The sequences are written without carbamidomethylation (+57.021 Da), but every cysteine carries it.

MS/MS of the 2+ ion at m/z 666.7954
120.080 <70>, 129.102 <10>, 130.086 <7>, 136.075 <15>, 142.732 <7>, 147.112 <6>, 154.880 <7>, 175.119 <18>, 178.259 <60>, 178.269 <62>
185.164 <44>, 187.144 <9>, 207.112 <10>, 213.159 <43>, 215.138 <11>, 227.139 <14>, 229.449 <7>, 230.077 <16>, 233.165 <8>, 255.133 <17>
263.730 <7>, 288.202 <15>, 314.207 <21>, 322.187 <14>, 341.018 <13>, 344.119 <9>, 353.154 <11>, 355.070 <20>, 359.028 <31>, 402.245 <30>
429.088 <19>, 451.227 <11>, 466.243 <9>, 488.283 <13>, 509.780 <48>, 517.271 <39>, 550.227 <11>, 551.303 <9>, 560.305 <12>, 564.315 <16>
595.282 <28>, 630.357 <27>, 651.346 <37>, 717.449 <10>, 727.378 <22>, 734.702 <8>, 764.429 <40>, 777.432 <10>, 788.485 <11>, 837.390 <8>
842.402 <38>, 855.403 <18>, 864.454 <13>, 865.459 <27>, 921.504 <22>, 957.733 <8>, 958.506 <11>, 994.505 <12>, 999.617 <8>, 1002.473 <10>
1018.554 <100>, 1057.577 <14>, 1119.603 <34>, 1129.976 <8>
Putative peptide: DNNFDYLEFR
How sure: 0.99
Modified residues: none
Elemental formula: C60H81N15O20
Calculated monoisotopic mass: 1331.5782 Da
Explained intensity: 17%
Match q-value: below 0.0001
From protein: Anion exchange protein (SLC4A4, A0A8I5NF08)
Residues: 577-586
Observed mass: 1331.576 Da
Fragment annotation: {"120.080": "Imm-F", "136.075": "Imm-Y", "175.119": "y1", "230.077": "b2", "322.187": "y2", "344.119": "b3", "451.227": "y3", "564.315": "y4", "727.378": "y5", "842.402": "y6"}

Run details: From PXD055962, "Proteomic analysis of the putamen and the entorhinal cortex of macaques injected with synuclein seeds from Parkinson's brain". Enzyme: trypsin. Fragmentation was carried out by HCD, with Orbitrap Fusion Lumos as the instrument.